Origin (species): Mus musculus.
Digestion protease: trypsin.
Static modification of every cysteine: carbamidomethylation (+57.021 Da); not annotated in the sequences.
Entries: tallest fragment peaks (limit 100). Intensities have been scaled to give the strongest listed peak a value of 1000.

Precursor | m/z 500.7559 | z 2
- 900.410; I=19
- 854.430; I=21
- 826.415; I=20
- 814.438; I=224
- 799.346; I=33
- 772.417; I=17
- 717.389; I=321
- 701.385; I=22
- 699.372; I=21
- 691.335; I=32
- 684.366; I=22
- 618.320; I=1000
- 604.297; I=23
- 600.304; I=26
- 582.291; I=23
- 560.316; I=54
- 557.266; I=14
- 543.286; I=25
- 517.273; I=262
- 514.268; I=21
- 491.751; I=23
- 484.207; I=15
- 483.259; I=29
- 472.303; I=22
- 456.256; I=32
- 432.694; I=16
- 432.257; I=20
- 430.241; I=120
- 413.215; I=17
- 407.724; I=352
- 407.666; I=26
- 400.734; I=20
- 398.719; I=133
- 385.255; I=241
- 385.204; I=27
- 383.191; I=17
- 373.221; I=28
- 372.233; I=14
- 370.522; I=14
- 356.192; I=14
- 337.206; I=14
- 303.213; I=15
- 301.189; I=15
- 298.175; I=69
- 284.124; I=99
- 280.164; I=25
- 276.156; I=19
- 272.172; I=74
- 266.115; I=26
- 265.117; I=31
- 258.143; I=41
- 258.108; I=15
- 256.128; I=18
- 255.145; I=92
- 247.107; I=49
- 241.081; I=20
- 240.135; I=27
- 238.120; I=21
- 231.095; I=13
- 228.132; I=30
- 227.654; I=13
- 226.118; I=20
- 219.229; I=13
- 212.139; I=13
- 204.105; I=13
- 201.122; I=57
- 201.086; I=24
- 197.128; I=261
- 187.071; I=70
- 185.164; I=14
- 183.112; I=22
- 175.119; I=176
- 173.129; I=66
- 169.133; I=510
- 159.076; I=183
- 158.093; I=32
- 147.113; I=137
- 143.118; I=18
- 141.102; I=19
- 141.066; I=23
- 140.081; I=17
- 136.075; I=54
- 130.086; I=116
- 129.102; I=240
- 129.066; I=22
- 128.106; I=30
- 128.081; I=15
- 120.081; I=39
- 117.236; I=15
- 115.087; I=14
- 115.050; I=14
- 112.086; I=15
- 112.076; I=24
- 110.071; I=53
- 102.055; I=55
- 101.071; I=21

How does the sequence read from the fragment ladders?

The precursor has m/z 500.7559 and charge 2+, which gives a neutral mass of 999.497 Da.

y ladder from the C-terminus, baseline water + proton = 19.018:
y1 175.119: +156.101 = R
y3 373.221: +198.102 = perhaps P + T (order unknown)
y4 430.241: +57.020 = G
y5 517.273: +87.032 = S
y6 618.320: +101.047 = T
y7 717.389: +99.069 = V
y8 814.438: +97.049 = P
Spacing between the final y ion and MH+: 186.07 = perhaps W, or A + D, or E + G (order unknown)

Here is the b series, read from the N-terminus and starting from a proton (1.007):
b 187.071: +186.064 = perhaps W, or A + D, or E + G (order unknown)
b 284.124: +97.053 = P
b 383.191: +99.067 = V

What the steps support is (186.064 Da)PVTSG(198.102 Da)R; they leave the rest open.

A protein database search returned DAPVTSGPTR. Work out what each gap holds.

Gap 186.064 -> DA (186.064)
Gap 198.102 -> PT (198.100)
The peptide's calculated mass is 999.499 Da.

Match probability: 98%
Matched peaks: 112.09 is Imm-R-NH3, 158.09 is y1-NH3, 159.08 is a2, 169.13 is internal-PV-CO, 173.13 is internal-VT-CO, 175.12 is y1, 183.11 is internal-VT-H2O, 187.07 is b2, 197.13 is internal-PV, 201.12 is internal-VT, 256.13 is a3, 266.12 is b3-H2O, 280.16 is internal-PVT-H2O, 284.12 is b3, 298.18 is internal-PVT, 356.19 is y3-NH3, 373.22 is y3, 383.19 is b4, 398.72 is y8-H2O++, 407.72 is y8++, 413.22 is y4-NH3, 430.24 is y4, 491.75 is parent-H2O++, 517.27 is y5, 600.30 is y6-H2O, 618.32 is y6, 699.37 is y7-H2O, 717.39 is y7, 814.44 is y8